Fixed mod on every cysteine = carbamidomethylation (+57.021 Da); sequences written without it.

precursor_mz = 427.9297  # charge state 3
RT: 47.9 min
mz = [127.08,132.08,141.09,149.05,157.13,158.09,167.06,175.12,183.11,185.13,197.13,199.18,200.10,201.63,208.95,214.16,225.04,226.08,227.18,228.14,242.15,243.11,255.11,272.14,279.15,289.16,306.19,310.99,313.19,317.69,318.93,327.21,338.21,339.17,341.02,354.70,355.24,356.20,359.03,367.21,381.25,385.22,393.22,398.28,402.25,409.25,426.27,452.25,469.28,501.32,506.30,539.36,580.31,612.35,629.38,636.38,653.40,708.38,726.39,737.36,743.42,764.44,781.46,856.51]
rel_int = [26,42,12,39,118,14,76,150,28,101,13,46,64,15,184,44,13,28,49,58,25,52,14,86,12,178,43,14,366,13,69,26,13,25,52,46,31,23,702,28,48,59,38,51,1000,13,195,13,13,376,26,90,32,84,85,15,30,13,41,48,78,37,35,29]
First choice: LAQLLNQVLNR (0.99)
Formula: C56H100N18O16
Monoisotopic mass: 1280.7565 Da
Intensity explained: 67%
Neutral mass: 1280.767 Da
Residues the ladder does not order: L1-A2
Matched peaks: 175.12 is y1, 289.16 is y2, 402.25 is y3, 201.63 is y3 2+, 501.32 is y4, 629.38 is y5, 743.42 is y6, 856.51 is y7, 185.13 is b2, 313.19 is b3, 426.27 is b4, 539.36 is b5, 653.40 is b6, 781.46 is b7, 158.09 is y1-NH3, 272.14 is y2-NH3, 385.22 is y3-NH3, 612.35 is y5-NH3, 726.39 is y6-NH3, 409.25 is b4-NH3, 636.38 is b6-NH3, 764.44 is b7-NH3, 157.13 is a2, 199.18 is internal LL-CO, 200.10 is internal AQ, 214.16 is internal QL-CO, 227.18 is internal LL, 228.14 is internal LN, 242.15 is internal QL, 243.11 is internal NQ, 327.21 is internal VLN, 355.24 is internal QLL, 356.20 is internal LNQ, 469.28 is internal QLLN

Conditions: The sample was taken from Homo sapiens. Digested with trypsin. Fragmentation was carried out by HCD.